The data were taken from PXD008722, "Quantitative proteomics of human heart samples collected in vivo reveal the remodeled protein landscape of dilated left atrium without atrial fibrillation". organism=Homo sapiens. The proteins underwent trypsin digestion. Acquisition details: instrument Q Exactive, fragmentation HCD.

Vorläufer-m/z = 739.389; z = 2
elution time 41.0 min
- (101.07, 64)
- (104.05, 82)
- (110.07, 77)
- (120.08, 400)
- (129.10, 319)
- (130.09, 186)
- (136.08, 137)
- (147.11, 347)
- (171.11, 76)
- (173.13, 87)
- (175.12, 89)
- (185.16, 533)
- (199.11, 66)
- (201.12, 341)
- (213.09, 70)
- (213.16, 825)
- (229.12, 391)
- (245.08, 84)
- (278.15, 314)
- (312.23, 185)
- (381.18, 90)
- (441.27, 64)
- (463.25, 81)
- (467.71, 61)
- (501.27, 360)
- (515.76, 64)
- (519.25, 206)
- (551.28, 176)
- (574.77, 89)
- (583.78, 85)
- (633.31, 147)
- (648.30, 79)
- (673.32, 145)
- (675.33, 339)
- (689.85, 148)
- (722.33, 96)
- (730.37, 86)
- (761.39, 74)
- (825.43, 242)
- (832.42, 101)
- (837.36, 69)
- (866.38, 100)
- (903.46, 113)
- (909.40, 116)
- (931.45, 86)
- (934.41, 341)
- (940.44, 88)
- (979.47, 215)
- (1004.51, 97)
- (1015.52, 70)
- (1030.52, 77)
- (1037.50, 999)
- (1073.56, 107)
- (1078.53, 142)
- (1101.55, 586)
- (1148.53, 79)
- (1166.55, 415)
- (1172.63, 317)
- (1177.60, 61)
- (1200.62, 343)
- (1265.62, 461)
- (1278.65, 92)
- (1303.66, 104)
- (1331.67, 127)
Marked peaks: 147.11 [y1+ +K]; 278.15 [y2+ +M]; 1037.50 [y11+]; 519.25 [y11++]; 1166.55 [y12+ +E]; 583.78 [y12++]; 1265.62 [y13+ +V]; 633.31 [y13++]; 689.85 [y14++ +L]; 213.16 [b2+ +VL]; 312.23 [b3+ +V]; 441.27 [b4+ +E]; 675.33 [b6+ +PD(na)]; 931.45 [b10+]; 1030.52 [b11+ +V]; 1101.55 [b12+ +A]; 1200.62 [b13+ +V]; 1331.67 [b14+ +M]; 129.10 [y1-H2O+]; 130.09 [y1-NH3+]; 1148.53 [y12-H2O+]; 574.77 [y12-H2O++]; 185.16 [a2+]; 903.46 [a10+]; 1073.56 [a12+]; 1172.63 [a13+]; 1303.66 [a14+]; 171.11 [VA internal]; 201.12 [VE-CO internal]; 229.12 [VE internal]; 104.05 [imm M]
Ranked matches: {"VLVEPDAGAGVAVMK and a sodium ion in place of a proton (+21.982 Da), position not fixed by the fragments": "probable"}
Protein: Enoyl-CoA delta isomerase 1, mitochondrial (ECI1, P42126)
Protein positions: 47-61
Taxon: Homo sapiens
Measured neutral mass: 1476.763 Da